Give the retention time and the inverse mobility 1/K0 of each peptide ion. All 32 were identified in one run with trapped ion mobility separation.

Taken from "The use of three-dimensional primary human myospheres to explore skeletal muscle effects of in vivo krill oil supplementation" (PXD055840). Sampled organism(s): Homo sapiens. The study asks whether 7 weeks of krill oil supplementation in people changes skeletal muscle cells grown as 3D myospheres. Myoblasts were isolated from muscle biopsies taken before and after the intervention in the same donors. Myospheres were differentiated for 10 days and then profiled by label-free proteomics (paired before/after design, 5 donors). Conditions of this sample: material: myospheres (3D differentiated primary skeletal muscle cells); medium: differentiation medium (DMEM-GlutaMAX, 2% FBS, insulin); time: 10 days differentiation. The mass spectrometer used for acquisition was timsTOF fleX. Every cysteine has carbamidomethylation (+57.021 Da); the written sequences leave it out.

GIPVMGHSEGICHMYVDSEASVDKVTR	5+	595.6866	25.3	0.902
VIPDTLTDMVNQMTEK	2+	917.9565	37.5	1.086
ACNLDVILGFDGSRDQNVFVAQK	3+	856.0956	35.1	1.063
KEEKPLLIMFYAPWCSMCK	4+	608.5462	38.1	0.858
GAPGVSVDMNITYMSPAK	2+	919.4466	31.1	1.101
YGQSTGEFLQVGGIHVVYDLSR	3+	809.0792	35.2	0.936
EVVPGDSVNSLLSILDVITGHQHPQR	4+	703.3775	42.0	0.898
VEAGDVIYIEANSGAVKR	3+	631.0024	25.2	0.901
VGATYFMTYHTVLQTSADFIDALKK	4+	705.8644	41.9	0.957
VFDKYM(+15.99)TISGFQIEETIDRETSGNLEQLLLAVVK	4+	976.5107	42.1	1.133
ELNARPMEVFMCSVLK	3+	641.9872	37.6	0.859
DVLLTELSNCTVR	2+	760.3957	32.9	1.003
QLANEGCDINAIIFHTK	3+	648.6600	31.2	0.897
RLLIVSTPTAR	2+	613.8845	19.9	0.911
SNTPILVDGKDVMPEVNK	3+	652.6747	26.1	0.864
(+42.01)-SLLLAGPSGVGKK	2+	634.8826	31.6	0.928
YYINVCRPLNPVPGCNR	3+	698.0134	26.0	0.864
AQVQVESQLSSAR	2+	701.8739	16.3	0.958
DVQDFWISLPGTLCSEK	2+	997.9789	41.7	1.126
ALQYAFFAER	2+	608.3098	31.7	0.883
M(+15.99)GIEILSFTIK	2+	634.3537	37.7	0.909
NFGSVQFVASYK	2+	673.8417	28.6	0.932
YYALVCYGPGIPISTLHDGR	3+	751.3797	33.4	0.917
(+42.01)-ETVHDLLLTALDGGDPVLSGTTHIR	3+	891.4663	33.4	1.111
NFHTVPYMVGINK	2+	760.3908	25.0	0.989
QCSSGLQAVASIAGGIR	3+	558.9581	33.0	0.869
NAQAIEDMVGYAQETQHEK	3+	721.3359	28.5	0.936
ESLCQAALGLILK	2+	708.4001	41.7	0.959
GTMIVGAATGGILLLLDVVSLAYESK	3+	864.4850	42.2	1.106
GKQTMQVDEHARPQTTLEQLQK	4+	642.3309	16.3	0.853
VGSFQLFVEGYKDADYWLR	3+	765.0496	41.1	0.938
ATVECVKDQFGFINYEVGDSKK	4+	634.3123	28.4	0.859